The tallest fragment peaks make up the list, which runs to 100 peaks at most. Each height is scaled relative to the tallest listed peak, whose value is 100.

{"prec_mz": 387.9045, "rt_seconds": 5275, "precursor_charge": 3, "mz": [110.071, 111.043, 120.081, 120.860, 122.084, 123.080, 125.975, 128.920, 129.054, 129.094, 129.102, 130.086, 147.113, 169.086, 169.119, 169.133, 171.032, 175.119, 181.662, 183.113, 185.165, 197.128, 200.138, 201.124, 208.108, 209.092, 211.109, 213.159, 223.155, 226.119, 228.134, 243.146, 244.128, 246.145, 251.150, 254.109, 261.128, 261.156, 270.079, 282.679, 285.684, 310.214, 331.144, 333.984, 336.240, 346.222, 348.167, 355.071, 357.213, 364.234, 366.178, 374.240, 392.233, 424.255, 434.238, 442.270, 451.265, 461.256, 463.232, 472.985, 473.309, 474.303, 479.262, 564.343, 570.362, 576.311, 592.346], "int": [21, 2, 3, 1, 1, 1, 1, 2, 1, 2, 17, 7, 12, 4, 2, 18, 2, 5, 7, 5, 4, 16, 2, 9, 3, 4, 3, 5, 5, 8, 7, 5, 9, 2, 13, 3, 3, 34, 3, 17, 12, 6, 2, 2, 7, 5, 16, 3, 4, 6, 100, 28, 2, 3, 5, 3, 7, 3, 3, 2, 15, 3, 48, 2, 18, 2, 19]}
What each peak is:
* 147.113 = y1
* 261.156 = y2
* 374.240 = y3
* 473.309 = y4
* 570.362 = y5
* 285.684 = y5^2
* 366.178 = b3
* 479.262 = b4
* 592.346 = b5
* 129.102 = y1-H2O
* 130.086 = y1-NH3
* 243.146 = y2-H2O
* 244.128 = y2-NH3
* 357.213 = y3-NH3
* 211.109 = b2-H2O
* 348.167 = b3-H2O
* 461.256 = b4-H2O
* 442.270 = b8-H2O^2
* 201.124 = a2
* 451.265 = a4
* 169.133 = PV-CO internal
* 185.165 = VL-CO internal
* 197.128 = PV internal
* 200.138 = LN-CO internal
* 213.159 = VL internal
* 223.155 = LH-CO internal
* 228.134 = LN internal
* 251.150 = LH internal
* 310.214 = IPV internal
* 364.234 = LHI internal
* 424.255 = PVLN internal
* 110.071 = immonium H
Sequence: DLHIIPVLNK
Assignment confidence: high
Chemical formula: C54H92N14O14
Monoisotopic mass: 1160.6917 Da
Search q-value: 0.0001
Stretches of unproven order: D1-H3

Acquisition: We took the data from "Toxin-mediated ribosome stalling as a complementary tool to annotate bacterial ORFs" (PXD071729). Origin (species): Mycobacterium tuberculosis H37Rv. Cleavage enzyme: trypsin. Which instrument? Orbitrap Eclipse.